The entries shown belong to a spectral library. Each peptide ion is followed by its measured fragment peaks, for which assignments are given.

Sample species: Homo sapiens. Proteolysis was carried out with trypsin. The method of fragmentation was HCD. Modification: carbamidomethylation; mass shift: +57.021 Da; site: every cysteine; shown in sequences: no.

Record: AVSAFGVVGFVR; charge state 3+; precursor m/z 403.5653
120.0813:30 "imm F"
131.0821:6 "internal-SA-CO"
142.0984:3
143.1181:32 "a2+"
157.0977:3 "internal-GV"
158.0932:3 "y1-NH3+"
159.0764:3 "internal-SA"
171.1131:10 "b2+"
175.1193:20 "y1+"
177.1025:9 "internal-FG-CO"
205.0980:11 "internal-FG"
240.1348:6 "b3-H2O+"
252.9756:2
257.1613:10 "y2-NH3+"
259.1450:6
274.1881:12 "y2+"
276.1351:2 "internal-AFG"
288.1342:5 "internal-SAF-H2O"
300.1343:2
304.1651:10 "internal-FGV"
306.1455:2 "internal-SAF"
345.1567:16
363.1682:3 "internal-SAFG"
399.2032:3
416.1898:9
417.2020:2
421.2548:16 "y3+"
434.2017:3
444.2268:11
461.2513:7 "y4-NH3+"
478.2785:100 "y4+"
488.2503:2
498.2445:3
515.2620:12 "b6-H2O+"
533.2733:6 "b6+"
577.3472:51 "y5+"
676.4181:5 "y6+"
733.4369:14 "y7+"
880.5004:3 "y8+"
1181.5979:2
Est. probability: 99%

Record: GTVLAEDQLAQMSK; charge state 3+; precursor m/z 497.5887
101.0716:28 "imm Q"
102.0556:29 "imm E"
120.0813:31
129.1026:41 "y1-H2O+"
130.0867:23 "y1-NH3+"
131.0819:58 "a2+"
136.0760:29
141.0665:12 "b2-H2O+"
147.1131:34 "y1+"
157.1339:28 "internal-LA-CO"
159.0768:28 "b2+"
169.0975:15
173.0925:25 "internal-AE-CO"
175.1194:20
185.1289:29 "internal-LA"
185.1653:30 "internal-VL-CO"
197.1290:12
200.1035:26 "internal-AQ"
201.0874:28 "internal-AE"
213.1603:18 "internal-VL"
215.1395:13
234.1454:35 "y2+"
240.1348:68 "b3-H2O+"
243.1094:20
244.0934:18 "internal-DQ"
258.1455:28 "b3+"
365.1859:42 "y3+"
440.1951:16
475.2345:21 "y4-H2O+"
476.2165:21 "y4-NH3+"
493.2449:27 "y4+"
559.3463:14
564.2820:100 "y5+"
632.3748:13
677.3682:36 "y6+"
788.3982:14 "y7-NH3+"
795.4371:24
866.4742:37
920.4518:17 "y8+"
979.5591:28
Est. probability: 99%